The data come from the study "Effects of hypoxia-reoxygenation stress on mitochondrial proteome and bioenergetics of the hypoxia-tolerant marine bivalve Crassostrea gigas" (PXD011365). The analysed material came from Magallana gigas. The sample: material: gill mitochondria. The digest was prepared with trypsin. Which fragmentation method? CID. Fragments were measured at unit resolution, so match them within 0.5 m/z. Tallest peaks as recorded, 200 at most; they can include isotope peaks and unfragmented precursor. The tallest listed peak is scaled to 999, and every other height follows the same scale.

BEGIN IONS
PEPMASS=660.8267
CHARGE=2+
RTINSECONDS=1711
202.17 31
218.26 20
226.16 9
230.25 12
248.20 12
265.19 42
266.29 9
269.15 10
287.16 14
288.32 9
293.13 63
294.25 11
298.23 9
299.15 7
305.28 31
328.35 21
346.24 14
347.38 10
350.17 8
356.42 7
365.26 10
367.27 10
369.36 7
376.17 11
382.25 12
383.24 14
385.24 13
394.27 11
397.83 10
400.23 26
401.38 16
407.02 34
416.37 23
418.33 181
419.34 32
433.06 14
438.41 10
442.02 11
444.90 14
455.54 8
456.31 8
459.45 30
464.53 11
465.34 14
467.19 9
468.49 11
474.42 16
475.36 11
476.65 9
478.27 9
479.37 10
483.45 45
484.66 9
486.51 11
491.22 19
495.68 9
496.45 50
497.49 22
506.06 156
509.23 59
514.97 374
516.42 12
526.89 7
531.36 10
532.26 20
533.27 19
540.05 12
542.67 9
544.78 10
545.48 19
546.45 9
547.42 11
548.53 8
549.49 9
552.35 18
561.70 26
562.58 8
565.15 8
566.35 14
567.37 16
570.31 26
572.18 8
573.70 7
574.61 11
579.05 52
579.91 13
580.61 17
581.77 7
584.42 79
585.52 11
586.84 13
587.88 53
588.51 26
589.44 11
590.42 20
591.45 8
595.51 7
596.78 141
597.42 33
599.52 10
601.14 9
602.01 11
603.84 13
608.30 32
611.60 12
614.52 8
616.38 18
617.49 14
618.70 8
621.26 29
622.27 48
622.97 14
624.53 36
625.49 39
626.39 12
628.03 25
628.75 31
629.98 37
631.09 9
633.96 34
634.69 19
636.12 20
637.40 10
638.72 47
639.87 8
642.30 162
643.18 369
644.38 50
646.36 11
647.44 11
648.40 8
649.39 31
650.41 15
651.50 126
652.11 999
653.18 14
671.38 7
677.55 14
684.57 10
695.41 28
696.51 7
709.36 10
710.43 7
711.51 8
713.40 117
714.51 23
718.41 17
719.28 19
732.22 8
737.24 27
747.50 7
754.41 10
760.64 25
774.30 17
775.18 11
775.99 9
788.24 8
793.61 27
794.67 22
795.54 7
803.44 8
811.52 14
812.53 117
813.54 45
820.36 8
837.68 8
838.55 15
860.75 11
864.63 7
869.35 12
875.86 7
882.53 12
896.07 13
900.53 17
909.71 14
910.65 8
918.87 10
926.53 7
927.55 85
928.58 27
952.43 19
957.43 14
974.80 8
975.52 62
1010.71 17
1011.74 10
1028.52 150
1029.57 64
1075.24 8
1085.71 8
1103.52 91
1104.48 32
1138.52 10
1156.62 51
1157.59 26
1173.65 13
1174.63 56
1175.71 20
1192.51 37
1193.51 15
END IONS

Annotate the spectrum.
218.26 is y2+; 265.19 is a2+; 293.13 is b2+; 328.35 is y3-H2O+; 483.45 is y4+; 506.06 is y9-H2O++; 509.23 is b4+; 514.97 is y9++; 584.42 is y5+; 585.52 is y5+ isotope; 608.30 is b5+; 652.11 is prec-H2O++; 695.41 is y6-H2O+; 696.51 is y6-H2O+ isotope; 713.40 is y6+; 714.51 is y6+ isotope; 812.53 is y7+; 813.54 is y7+ isotope; 927.55 is y8+; 928.58 is y8+ isotope; 975.52 is b8+; 1028.52 is y9+; 1029.57 is y9+ isotope; 1103.52 is b9+; 1104.48 is b9+ isotope; 1156.62 is b10-H2O+; 1174.63 is b10+; 1175.71 is b10+ isotope

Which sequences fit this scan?
YETDVETHKAK [very strong, 99%]

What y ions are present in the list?
y2, y4, y5, y6, y7, y8 and y9.

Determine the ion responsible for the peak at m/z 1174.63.
The identity of the m/z 1174.63 peak is b10+: the first 10 residues (YETDVETHKA), charge 1+.

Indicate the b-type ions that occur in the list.
b2, b4, b5, b8, b9 and b10.